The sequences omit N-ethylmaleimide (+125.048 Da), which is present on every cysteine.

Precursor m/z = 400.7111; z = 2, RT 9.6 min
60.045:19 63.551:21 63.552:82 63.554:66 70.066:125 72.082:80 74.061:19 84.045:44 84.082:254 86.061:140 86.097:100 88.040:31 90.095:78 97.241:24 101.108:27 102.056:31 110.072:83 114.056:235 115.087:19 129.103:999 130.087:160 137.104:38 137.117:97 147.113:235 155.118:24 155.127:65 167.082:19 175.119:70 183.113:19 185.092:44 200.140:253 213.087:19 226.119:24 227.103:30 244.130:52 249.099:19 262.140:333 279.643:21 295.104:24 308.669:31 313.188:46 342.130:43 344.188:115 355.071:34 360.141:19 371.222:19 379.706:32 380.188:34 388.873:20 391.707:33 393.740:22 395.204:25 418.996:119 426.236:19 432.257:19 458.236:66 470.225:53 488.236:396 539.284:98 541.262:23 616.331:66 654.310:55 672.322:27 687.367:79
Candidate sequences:
1) [Acetyl]-AAKPEDK - 0.99
Modifications: acetylation on the N-terminus | Formula: C34H57N9O13 | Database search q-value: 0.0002 | Protein: Serine/threonine-protein kinase polo (polo, P52304) | Protein's organism: Drosophila melanogaster | Order taken from the database: P4-E5
Annotated peaks:
ion	m/z
y1-H2O	129.103
y4	488.236
y2	262.140
Imm-K-NH3	84.082
internal AK	200.140
b1	114.056
y1	147.113
y1-NH3	130.087
a1	86.061
Imm-P	70.066
y6^2+	344.188
b5	539.284
y6	687.367
y5	616.331
b6	654.310
y4-H2O	470.225
y2-H2O	244.130
b3	313.188
Imm-E-H2O	84.045
b2	185.092
internal PED	342.130
parent-H2O^2+	391.707
y5^2+	308.669
Imm-E	102.056
Imm-D	88.040
internal PE	227.103
Imm-K	101.108
b2-H2O	167.082
internal AKPE	426.236

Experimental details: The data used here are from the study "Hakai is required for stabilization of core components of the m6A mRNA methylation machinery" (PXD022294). Biological source: Drosophila melanogaster. Sample details: strain: S2R+; material: cells; silac mix: Hakai knockdown (heavy) vs lacZ control knockdown (light), forward. Enzyme: trypsin. Spectra were recorded on Q Exactive Plus using HCD fragmentation.